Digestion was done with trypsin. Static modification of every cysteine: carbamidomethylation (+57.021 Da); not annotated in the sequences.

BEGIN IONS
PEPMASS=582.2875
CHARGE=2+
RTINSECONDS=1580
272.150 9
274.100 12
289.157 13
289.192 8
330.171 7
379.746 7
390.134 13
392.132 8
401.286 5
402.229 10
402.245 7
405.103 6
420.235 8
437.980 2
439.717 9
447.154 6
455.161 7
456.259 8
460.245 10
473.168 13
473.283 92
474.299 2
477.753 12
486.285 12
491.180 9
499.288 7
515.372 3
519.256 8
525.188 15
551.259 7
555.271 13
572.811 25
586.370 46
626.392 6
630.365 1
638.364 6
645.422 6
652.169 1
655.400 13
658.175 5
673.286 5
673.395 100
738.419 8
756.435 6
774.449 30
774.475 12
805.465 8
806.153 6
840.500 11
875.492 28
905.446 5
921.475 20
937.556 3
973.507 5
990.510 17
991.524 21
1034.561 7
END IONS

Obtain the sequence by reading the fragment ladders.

Given a precursor m/z of 582.2875 and a charge of 2+, the neutral mass equals 1162.560 Da.

We read the y series from the C-terminus, starting from water plus a proton (19.018):
y2 289.157: +270.139 = possibly N + R (order not shown)
y3 402.245: +113.088 = L/I
y4 473.283: +71.038 = A
y5 586.370: +113.087 = L/I
y6 673.395: +87.025 = S
y7 774.449: +101.054 = T
y8 875.492: +101.043 = T
y9 990.510: +115.018 = D
What is left from the last y ion to MH+: 173.06 = M with the terminal +42.01

b series, N-terminal residue first, counted from a proton (1.007):
b 390.134: +389.127 = a gap, not read here
b 491.180: +101.046 = T

The steps fix [+42.0106]-MDTTSLAL[270.139 Da], where a mass stands for residues that they leave open. I and L are not distinguished.

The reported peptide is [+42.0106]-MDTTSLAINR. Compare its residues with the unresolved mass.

270.139 Da is NR, whose residues add up to 270.144.
Its calculated mass is 1162.565 Da, and the precursor gives 1162.560.

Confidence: 0.99
Assigned peaks: 289.16 = y2; 402.25 = y3; 473.28 = y4; 586.37 = y5; 673.40 = y6; 774.45 = y7; 875.49 = y8; 990.51 = y9; 390.13 = b3; 491.18 = b4; 456.26 = y4-NH3; 655.40 = y6-H2O; 756.44 = y7-H2O; 973.51 = y9-NH3; 473.17 = b4-H2O; 673.29 = b6-H2O